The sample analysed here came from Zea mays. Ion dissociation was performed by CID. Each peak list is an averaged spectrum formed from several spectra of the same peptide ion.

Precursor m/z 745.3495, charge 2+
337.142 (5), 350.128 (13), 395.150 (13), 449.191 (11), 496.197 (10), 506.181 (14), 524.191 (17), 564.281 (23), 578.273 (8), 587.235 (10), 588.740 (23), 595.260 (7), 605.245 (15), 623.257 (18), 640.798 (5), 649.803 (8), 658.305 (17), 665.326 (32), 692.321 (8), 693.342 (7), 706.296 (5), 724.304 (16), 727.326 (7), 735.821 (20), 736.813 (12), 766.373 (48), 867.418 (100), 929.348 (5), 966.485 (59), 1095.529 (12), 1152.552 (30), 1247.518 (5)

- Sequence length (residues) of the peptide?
  The peptide is 13 residues long.

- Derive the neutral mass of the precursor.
  The neutral mass is 1488.684 Da, from (m/z − 1.00728) × 2.

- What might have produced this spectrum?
  SSYGEVTTTFNQR
ID confidence: 0.99

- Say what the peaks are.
  564.281: y4; 665.326: y5; 766.373: y6; 867.418: y7; 966.485: y8; 1095.529: y9; 1152.552: y10; 658.305: y11++; 395.150: b4; 524.191: b5; 623.257: b6; 724.304: b7; 506.181: b5-H2O; 605.245: b6-H2O; 706.296: b7-H2O; 496.197: a5; 595.260: a6; 350.128: int(YGE); 449.191: int(YGEV)

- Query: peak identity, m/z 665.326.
  m/z 665.326 corresponds to y5, i.e. the last 5 residues (TFNQR), charge 1+.

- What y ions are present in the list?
  y4, y5, y6, y7, y8, y9, y10 and y11.

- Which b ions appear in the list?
  b4, b5, b6 and b7.

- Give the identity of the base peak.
  mz=867.418; ion=y7; description=the last 7 residues (TTTFNQR), charge 1+